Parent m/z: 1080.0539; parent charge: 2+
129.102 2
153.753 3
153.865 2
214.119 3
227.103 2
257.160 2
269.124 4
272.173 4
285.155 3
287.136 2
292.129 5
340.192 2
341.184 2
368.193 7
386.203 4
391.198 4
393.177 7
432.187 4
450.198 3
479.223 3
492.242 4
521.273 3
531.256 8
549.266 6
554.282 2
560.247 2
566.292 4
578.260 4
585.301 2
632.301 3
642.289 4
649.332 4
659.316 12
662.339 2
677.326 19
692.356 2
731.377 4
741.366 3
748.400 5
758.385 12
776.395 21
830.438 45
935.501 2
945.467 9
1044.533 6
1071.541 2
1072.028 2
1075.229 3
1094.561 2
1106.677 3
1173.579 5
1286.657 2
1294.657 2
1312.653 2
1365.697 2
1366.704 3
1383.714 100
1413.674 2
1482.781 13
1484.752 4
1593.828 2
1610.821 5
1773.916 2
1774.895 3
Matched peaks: 129.102 a(2), 214.119 b(3), 257.160 a(4), 285.155 b(4), 287.136 int GGAT, 292.129 int YQ, 368.193 b(5)-H2O, 386.203 b(5), 391.198 int YQV, 393.177 int TYQ, 492.242 int TYQV, 521.273 a(6), 531.256 b(6)-H2O, 549.266 b(6), 554.282 int PLEVD, 649.332 a(7), 659.316 b(7)-H2O, 662.339 y(6), 677.326 b(7), 692.356 y(13)++, 748.400 a(8), 758.385 b(8)-H2O, 776.395 b(8), 830.438 y(8), 945.467 y(9), 1044.533 y(10), 1071.541 p-NH3++, 1173.579 y(11), 1286.657 y(12), 1312.653 b(13)-NH3, 1365.697 y(13)-H2O, 1366.704 y(13)-H2O isotope, 1383.714 y(13), 1482.781 y(14), 1593.828 y(15)-NH3, 1610.821 y(15), 1773.916 y(16)
Candidates, best first: {"VGGATYQVPLEVDPARSESLA": 0.99}
Mods: none
Formula: C94H151N25O33
Calculated mass: 2158.0906 Da
Explained intensity: 81%
Bonds covered: 12 of 20
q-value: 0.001
Protein match: Small ribosomal subunit protein uS7 (rpsG, B2UMU3)
Species: Akkermansia muciniphila
Precursor neutral mass: 2158.093 Da
Specificity: one end was not made by the enzyme
Residues the ladder does not order: V1-G3, P14-A15, R16-A21

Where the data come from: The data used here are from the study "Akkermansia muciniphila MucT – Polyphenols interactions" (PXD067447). The sample was obtained from Akkermansia muciniphila ATCC BAA-835. The digesting enzyme was trypsin. Run on Orbitrap Exploris 480, fragmented with HCD.